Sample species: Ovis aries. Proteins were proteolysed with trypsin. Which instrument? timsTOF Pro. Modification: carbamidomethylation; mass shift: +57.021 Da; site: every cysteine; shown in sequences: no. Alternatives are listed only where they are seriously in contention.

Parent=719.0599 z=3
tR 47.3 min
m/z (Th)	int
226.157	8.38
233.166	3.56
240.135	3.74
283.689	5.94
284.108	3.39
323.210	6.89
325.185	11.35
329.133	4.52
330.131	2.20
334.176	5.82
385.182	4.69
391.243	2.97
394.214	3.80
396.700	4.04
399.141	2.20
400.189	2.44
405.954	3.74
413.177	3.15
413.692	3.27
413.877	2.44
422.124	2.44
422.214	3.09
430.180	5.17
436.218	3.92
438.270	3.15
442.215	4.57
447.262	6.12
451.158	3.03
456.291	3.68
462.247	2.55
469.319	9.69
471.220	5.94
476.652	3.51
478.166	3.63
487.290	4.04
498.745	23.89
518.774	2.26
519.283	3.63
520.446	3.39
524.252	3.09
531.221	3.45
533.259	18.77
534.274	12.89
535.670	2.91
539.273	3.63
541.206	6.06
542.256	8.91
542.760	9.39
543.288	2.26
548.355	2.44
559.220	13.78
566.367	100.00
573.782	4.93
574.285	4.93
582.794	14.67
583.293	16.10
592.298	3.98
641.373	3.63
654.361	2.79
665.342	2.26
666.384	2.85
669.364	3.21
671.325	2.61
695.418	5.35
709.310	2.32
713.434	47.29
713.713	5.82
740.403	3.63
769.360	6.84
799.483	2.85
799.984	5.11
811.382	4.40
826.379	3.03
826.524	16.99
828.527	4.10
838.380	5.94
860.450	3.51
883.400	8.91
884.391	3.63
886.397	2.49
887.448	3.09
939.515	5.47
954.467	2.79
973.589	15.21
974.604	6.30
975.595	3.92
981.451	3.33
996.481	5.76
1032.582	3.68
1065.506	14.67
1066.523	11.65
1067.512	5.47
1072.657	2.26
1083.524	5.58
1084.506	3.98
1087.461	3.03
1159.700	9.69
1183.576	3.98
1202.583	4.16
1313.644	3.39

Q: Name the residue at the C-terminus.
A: Lysine (K).

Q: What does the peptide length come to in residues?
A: Length: 20 residues.

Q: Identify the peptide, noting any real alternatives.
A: CPATEPLGGLSVFIFPPKPK [probable]

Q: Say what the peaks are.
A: y5 566.367; y6 713.434; y7 826.524; y8 973.589; b11-H2O 1065.506; b5 559.220; y4 469.319; y10 1159.700; b9 883.400; y2-H2O 226.157; internal PPK 323.210; b7 769.360; internal LSVF 447.262; b5-H2O 541.206; y5^2 283.689; internal SVF 334.176; b10 996.481; b11 1083.524; b4 430.180; b3 329.133; y8^2 487.290; a5 531.221; internal PLGGL 438.270; b8 826.379; y9 1072.657

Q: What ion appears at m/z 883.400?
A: The peak at m/z 883.400 is the ion b9, which here means the first 9 residues (CPATEPLGG), charge 1+.